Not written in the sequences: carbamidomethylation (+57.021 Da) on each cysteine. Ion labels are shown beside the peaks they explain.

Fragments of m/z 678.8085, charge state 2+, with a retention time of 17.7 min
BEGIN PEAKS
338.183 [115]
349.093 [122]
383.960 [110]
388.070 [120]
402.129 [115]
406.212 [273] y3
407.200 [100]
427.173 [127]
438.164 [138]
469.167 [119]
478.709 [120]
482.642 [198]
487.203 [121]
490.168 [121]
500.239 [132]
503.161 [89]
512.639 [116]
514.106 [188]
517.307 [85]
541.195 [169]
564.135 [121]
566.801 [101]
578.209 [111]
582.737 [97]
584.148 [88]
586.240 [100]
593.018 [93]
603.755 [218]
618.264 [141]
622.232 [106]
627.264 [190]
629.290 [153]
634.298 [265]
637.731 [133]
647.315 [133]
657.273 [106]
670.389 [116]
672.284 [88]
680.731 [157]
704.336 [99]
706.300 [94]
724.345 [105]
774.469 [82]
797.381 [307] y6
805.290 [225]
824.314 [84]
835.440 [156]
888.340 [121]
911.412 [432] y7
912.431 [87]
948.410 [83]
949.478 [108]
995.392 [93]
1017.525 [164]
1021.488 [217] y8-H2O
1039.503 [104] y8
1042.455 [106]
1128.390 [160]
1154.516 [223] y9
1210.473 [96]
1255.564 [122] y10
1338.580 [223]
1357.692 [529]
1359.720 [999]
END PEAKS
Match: TTDQNYEVMQK
Estimated confidence: 0.99
Modifications: none
Chemical formula: C56H89N15O22S
Calculated monoisotopic mass: 1355.6027 Da
Intensity explained: 16%
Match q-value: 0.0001
Neutral mass: 1355.602 Da
Order taken from the database: Y6-V8, M9-K11

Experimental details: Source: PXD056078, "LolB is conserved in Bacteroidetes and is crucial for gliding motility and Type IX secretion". Origin (species): Flavobacterium johnsoniae. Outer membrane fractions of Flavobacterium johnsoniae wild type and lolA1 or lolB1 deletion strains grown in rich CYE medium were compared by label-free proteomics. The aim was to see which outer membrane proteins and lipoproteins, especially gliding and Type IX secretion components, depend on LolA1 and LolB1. Proteins were cut into peptides with trypsin. Instrument used: timsTOF Pro.